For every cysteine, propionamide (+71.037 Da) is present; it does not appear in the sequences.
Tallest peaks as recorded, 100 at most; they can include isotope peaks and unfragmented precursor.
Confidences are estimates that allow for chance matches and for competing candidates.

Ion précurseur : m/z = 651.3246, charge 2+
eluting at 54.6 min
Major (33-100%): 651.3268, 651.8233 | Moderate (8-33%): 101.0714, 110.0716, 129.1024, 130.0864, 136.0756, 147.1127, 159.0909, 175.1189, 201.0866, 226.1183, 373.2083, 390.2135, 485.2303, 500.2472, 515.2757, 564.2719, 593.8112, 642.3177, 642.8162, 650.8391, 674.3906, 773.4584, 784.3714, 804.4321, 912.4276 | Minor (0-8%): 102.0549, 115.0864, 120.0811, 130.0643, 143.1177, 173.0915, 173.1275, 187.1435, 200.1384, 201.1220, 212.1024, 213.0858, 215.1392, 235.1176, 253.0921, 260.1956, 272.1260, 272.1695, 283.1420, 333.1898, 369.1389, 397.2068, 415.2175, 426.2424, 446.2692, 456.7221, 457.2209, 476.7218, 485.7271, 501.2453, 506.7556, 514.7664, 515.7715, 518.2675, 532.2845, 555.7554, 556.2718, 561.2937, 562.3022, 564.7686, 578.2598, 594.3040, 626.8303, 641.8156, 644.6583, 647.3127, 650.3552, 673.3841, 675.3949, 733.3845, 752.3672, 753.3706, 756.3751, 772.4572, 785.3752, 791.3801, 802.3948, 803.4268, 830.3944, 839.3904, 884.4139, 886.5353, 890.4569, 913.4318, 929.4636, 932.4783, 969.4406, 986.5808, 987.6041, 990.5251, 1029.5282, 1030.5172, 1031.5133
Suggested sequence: DRLDFHQGWK - 99%
Modified residues: none
Monoisotopic mass: 1300.6313 Da
Cleavages seen: 8 of 9
Ion assignments:
* 147.1127 = y1+
* 333.1898 = y2+
* 390.2135 = y3+
* 518.2675 = y4+
* 802.3948 = y6+
* 1030.5172 = y8+
* 593.8112 = y9++
* 500.2472 = b4+
* 647.3127 = b5+
* 784.3714 = b6+
* 912.4276 = b7+
* 456.7221 = b7++
* 969.4406 = b8+
* 485.2303 = b8++
* 578.2598 = b9++
* 129.1024 = y1-H2O+
* 130.0864 = y1-NH3+
* 506.7556 = y8-H2O++
* 476.7218 = b8-NH3++
* 756.3751 = a6+
* 642.3177 = prec-H2O++
* 532.2845 = internal RLDF
* 101.0714 = imm. Q
* 110.0716 = imm. H
* 120.0811 = imm. F
* 159.0909 = imm. W
* 457.2209 = b7++ isotope
* 485.7271 = b8++ isotope
* 642.8162 = prec-H2O++ isotope
* 785.3752 = b6+ isotope
* 913.4318 = b7+ isotope
* 1031.5133 = y8+ isotope

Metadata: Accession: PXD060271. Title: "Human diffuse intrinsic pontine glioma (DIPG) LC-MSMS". The sample was taken from Homo sapiens. Digestion: trypsin. The instrument was Q Exactive HF, and the fragmentation method was HCD.